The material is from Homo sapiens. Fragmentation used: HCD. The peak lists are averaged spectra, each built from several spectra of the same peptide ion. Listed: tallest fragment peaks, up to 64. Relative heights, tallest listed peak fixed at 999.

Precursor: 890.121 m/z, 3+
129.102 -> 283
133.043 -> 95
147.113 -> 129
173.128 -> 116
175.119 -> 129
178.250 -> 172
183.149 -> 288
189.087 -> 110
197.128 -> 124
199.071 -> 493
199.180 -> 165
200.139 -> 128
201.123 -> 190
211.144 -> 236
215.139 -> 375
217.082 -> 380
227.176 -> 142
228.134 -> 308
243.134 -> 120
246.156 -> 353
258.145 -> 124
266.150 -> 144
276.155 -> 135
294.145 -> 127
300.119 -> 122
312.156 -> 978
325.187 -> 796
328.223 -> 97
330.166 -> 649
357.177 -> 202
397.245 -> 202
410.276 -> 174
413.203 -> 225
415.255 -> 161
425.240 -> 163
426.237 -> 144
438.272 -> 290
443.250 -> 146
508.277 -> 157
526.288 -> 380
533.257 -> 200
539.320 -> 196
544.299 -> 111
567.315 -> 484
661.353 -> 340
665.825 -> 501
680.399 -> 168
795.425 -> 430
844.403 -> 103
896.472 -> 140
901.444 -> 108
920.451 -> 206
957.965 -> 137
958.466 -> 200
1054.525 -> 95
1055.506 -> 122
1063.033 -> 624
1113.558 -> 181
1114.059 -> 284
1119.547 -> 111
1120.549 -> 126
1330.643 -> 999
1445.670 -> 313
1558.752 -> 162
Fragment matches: {"147.113": "y1 +K", "276.155": "y2 +E", "533.257": "y4 +QE", "661.353": "y5 +K", "920.451": "y7 +C(cam)V", "1119.547": "y9 +AQ", "1330.643": "y11 +PN", "665.825": "y11²⁺", "1445.670": "y12 +D", "1558.752": "y13 +I", "844.403": "y14²⁺ +E", "957.965": "y16²⁺ +NL", "1063.033": "y18²⁺ +PL", "1113.558": "y19²⁺ +T", "217.082": "b2 +ES", "330.166": "b3 +L", "443.250": "b4 +L", "544.299": "b5 +T", "129.102": "y1-H2O", "258.145": "y2-H2O", "1054.525": "y18-NH3²⁺", "199.071": "b2-H2O", "312.156": "b3-H2O", "425.240": "b4-H2O", "526.288": "b5-H2O", "189.087": "a2", "415.255": "a4", "173.128": "SL-CO internal", "183.149": "PL-CO internal", "197.128": "LT-H2O internal", "199.180": "LL-CO internal", "200.139": "LN-CO internal", "201.123": "SL internal", "211.144": "PL internal", "215.139": "LT internal", "227.176": "LL internal", "228.134": "LN internal", "243.134": "LE internal", "325.187": "PLN internal", "328.223": "LLT internal", "357.177": "NLE internal", "426.237": "TPLN internal", "438.272": "PLNL internal", "567.315": "PLNLE internal", "680.399": "PLNLEI internal", "133.043": "immonium C(cam)", "958.466": "y16²⁺+i", "1114.059": "y19²⁺+i", "1120.549": "y9+i"}
Candidate: ESLLTPLNLEIDPNAQC(cam)VKQEEK - high
Monoisotopic mass: 2667.3425 Da | Cleavages seen: 15 of 22 | Residues the ladder does not order: E1-S2, P6-L7, N8-L9, P13-N14, A15-Q16, C17-V18, Q20-E21